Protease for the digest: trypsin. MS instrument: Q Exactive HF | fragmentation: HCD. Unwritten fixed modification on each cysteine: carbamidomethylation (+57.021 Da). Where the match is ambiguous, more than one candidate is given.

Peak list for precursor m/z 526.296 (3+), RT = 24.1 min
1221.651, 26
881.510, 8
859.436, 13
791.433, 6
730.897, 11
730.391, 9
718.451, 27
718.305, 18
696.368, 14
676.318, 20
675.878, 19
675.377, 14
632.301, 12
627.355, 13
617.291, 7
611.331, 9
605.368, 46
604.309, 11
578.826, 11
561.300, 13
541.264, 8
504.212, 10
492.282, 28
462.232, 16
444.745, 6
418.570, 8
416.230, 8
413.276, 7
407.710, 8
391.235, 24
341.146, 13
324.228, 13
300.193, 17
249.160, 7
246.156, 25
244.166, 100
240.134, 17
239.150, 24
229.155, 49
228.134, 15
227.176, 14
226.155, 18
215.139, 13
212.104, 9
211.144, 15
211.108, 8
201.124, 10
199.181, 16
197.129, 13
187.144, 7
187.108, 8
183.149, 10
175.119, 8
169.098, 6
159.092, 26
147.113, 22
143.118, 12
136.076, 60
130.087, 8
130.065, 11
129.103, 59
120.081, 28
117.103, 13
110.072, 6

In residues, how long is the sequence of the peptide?
13 residues in total.

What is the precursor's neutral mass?
Result 1575.866 Da; calc: (m/z − 1.00728) × 3.

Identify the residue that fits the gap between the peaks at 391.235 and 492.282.
A difference of 101.047 is observed; it matches threonine (T), residue mass 101.048.

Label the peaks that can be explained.
m/z 147.113: y1 +K
m/z 244.166: y2 +P
m/z 391.235: y3 +F
m/z 492.282: y4 +T
m/z 605.368: y5 +I
m/z 718.451: y6 +I
m/z 881.510: y7 +Y
m/z 1221.651: y10 +PNE
m/z 611.331: y10++
m/z 675.377: y11++ +K
m/z 228.134: b2 +VQ
m/z 696.368: b6
m/z 859.436: b7 +Y
m/z 129.103: y1-H2O
m/z 130.087: y1-NH3
m/z 226.155: y2-H2O
m/z 730.897: y12-NH3++
m/z 211.108: b2-NH3
m/z 187.144: internal-IT-CO
m/z 197.129: internal-IT-H2O
m/z 199.181: internal-II-CO
m/z 212.104: internal-PN
m/z 215.139: internal-IT
m/z 227.176: internal-II
m/z 341.146: internal-PNE
m/z 504.212: internal-PNEY
m/z 617.291: internal-PNEYI
m/z 120.081: imm F
m/z 136.076: imm Y
m/z 675.878: y11++ isotope

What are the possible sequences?
VQKPNEYIITFPK, 99%